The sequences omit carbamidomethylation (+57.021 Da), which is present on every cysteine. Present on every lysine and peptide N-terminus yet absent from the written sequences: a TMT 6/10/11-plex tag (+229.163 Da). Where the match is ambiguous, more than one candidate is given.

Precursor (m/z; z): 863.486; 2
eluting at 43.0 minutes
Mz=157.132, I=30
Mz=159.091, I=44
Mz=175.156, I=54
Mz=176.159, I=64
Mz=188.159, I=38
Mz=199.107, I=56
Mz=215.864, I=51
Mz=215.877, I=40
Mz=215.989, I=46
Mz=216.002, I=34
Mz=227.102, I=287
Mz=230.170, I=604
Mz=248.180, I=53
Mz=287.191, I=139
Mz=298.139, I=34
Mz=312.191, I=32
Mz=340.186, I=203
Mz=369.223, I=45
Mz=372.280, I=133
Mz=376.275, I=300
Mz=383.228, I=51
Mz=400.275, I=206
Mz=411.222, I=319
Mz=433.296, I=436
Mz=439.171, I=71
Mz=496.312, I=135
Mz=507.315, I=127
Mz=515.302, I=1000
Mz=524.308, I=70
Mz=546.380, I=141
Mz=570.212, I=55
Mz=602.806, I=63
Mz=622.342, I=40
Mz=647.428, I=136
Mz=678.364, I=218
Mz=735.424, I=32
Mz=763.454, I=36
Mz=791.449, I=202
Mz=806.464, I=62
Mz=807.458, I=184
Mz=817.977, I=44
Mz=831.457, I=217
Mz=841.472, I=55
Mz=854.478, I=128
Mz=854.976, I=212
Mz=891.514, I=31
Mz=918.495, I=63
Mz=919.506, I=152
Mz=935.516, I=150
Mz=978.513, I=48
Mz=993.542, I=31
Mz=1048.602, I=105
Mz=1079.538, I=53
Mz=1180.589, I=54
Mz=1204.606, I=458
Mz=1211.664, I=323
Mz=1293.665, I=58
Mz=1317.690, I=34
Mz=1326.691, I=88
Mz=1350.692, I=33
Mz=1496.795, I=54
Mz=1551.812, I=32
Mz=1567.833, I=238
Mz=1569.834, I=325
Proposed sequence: GIDYLQCTLGK
Certainty: confident
Formula: C71[13C]8H130N16[15N]2O22S
Explained intensity: 59%
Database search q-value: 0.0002
Protein's organism: Oceanidesulfovibrio marinus
Neutral mass: 1724.957 Da
Marked peaks: whole tag = 230.17, b1 = 287.19, a2 = 372.28, y1 = 376.28, b2 = 400.28, y2 = 433.30, b3 = 515.30, y3 = 546.38, y4 = 647.43, b4 = 678.36, a5 = 763.45, b5 = 791.45, y5 = 807.46, p-H2O++ = 854.48, p-NH3++ = 854.98, a6 = 891.51, y6-NH3 = 918.50, b6 = 919.51, y6 = 935.52, y7 = 1048.60, b7 = 1079.54, b8 = 1180.59, y8 = 1211.66, b9 = 1293.67, y9 = 1326.69, b10 = 1350.69

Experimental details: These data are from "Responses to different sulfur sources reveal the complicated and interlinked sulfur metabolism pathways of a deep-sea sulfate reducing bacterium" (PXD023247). Sample origin: Oceanidesulfovibrio marinus. Experimental condition: run type: fraction series; strain: CS1; material: cells. The proteins were cleaved with trypsin. MS/MS on Q Exactive Plus, fragmentation by HCD.